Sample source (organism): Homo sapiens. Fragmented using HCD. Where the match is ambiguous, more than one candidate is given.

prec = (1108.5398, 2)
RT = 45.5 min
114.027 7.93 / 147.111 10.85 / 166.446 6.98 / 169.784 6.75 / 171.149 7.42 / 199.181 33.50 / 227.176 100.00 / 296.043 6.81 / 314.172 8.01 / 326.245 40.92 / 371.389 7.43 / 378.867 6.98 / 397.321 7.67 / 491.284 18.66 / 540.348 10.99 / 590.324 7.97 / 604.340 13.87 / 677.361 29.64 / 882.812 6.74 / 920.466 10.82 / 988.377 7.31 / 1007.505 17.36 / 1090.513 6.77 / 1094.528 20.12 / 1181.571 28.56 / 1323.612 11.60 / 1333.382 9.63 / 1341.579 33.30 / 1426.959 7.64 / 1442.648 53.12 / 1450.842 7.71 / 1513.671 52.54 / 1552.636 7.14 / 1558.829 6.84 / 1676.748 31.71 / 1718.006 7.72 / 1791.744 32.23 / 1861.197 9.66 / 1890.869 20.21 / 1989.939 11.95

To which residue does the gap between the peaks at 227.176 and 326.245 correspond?
The gap equals 99.069 and corresponds to valine (V), which has a residue mass of 99.068.

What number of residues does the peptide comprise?
20 residues long.

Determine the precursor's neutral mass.
2215.065 Da, i.e. (m/z − 1.00728) × 2.

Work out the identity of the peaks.
147.111  y1 +K
491.284  y5
677.361  y6 +W
920.466  y8 +GW
1007.505  y9 +S
1094.528  y10 +S
1181.571  y11 +S
1341.579  y12 +C[+57.0215]
1442.648  y13 +T
1513.671  y14 +A
1676.748  y15 +Y
1791.744  y16 +D
1890.869  y17 +V
1989.939  y18 +V
227.176  b2 +LL
326.245  b3 +V
540.348  b5 +VD
199.181  a2
314.172  internal VVD

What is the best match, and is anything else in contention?
LLVVDYATC[+57.0215]SSSGWWGSTVK
How sure: confident

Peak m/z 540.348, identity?
The m/z 540.348 peak is b5, meaning the first 5 residues (LLVVD), charge 1+.